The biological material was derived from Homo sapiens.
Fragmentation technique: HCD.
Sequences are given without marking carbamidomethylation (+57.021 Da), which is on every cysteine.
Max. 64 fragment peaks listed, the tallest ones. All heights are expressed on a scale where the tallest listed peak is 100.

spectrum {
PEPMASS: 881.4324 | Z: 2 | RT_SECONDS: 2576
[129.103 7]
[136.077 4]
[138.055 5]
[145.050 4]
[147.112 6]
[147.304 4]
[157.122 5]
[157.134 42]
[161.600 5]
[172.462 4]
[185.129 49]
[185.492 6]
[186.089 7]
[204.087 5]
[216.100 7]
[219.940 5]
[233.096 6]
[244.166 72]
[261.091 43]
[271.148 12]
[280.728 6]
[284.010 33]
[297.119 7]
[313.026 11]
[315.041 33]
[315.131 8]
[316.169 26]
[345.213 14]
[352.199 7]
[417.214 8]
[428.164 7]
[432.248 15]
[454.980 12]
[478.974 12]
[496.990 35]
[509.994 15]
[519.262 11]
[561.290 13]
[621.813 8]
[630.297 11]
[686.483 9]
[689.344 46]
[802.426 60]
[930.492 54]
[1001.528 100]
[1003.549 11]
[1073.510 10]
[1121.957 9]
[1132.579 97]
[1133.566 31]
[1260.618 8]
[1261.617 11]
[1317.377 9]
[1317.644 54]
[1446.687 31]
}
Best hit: ALMEGQMAQLQESTPK
Confidence: 0.99
Other contenders: none
Modified residues: none
Monoisotopic mass: 1760.8437 Da
Mass error: +3.7 ppm
Cleavages seen: 14 of 15
Source protein: Protein FAM234B (FAM234B, A2RU67)
Position in protein: 585-600
Order taken from the database: A1-L2
Assigned peaks: 129.103 = y1-H2O | 147.112 = y1 | 157.134 = a2 | 185.129 = b2 | 186.089 = GQ internal | 233.096 = ME-CO internal | 244.166 = y2 | 261.091 = ME internal | 297.119 = EGQ-H2O internal | 315.131 = EGQ internal | 316.169 = b3 | 345.213 = y3 | 432.248 = y4 | 561.290 = y5 | 621.813 = y11-H2O++ | 630.297 = b6 | 689.344 = y6 | 802.426 = y7 | 930.492 = y8 | 1001.528 = y9 | 1073.510 = b10 | 1132.579 = y10 | 1260.618 = y11 | 1261.617 = y11 isotope | 1317.644 = y12 | 1446.687 = y13